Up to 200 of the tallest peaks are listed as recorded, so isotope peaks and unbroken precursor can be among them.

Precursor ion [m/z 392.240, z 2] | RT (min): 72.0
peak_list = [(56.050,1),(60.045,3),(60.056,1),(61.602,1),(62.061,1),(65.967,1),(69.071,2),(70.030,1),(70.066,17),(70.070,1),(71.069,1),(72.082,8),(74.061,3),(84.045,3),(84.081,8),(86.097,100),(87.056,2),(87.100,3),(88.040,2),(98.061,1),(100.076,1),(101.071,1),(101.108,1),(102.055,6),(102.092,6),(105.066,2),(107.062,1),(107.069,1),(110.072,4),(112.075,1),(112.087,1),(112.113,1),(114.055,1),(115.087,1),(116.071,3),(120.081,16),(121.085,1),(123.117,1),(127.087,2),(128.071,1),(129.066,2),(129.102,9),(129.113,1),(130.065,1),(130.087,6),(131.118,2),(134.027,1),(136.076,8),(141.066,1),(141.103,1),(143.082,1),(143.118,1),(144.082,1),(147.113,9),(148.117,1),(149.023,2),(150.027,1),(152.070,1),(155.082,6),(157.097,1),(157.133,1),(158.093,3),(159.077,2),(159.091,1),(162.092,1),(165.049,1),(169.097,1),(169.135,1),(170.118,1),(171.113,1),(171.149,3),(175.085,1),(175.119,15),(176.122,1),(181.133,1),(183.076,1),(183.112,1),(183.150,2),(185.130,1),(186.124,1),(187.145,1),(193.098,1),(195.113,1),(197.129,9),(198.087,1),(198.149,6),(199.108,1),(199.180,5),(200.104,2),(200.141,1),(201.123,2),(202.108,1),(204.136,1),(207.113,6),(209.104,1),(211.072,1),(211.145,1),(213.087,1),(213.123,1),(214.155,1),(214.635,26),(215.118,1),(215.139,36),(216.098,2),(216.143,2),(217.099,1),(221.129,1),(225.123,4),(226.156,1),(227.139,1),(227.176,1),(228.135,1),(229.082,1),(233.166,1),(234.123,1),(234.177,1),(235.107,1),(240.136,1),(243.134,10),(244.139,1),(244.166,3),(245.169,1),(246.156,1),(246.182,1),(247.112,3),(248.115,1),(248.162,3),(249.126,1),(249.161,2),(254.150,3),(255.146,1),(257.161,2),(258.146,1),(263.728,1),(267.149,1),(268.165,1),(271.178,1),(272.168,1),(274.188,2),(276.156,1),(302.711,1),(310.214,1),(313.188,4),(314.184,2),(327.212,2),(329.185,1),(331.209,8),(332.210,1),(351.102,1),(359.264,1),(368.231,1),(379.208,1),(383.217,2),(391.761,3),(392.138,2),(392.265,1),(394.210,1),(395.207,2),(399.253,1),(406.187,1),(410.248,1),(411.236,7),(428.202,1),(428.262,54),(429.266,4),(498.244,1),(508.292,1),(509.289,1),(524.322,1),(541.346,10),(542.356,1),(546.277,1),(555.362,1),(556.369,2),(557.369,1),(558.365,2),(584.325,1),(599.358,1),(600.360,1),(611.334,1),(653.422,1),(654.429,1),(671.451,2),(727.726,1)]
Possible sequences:
1. EIIPGVR 95%
Modified residues: none
Chemical formula: C35H62N10O10
Monoisotopic mass: 782.4650 Da
Intensity explained: 61%
Bonds covered: 6 of 6
Order not shown by the fragments: none
Assignments: immonium P at 70.066 | immonium P iso1 at 71.069 | immonium V at 72.082 | immonium E-H2O at 84.045 | immonium L/I at 86.097 | immonium L/I iso1 at 87.100 | a1+ at 102.055 | immonium R-NH3 at 112.087 | internal PG-CO at 127.087 | internal GV-CO at 129.102 | immonium R at 129.113 | internal PG at 155.082 | internal GV at 157.097 | y1-NH3+ at 158.093 | y1+ at 175.119 | y1+ iso1 at 176.122 | internal IP-CO at 183.150 | internal II-CO at 199.180 | internal IP at 211.145 | y4++ at 214.635 | a2+ at 215.139 | a2+ iso1 at 216.143 | b2-H2O+ at 225.123 | internal II at 227.176 | b2+ at 243.134 | b2+ iso1 at 244.139 | internal PGV at 254.150 | y2-NH3+ at 257.161 | internal IPG at 268.165 | y5++ at 271.178 | y2+ at 274.188 | y3-NH3+ at 314.184 | y3+ at 331.209 | y3+ iso1 at 332.210 | y4-H2O+ at 410.248 | y4-NH3+ at 411.236 | y4+ at 428.262 | y4+ iso1 at 429.266 | y5-NH3+ at 524.322 | y5+ at 541.346 | y6+ at 654.429

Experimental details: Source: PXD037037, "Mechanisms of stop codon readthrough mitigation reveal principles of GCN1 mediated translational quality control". Organisms in this study: Caenorhabditis elegans and Homo sapiens. Protein digestion was performed with trypsin. Mass spectrometer Q Exactive HF, fragmentation HCD.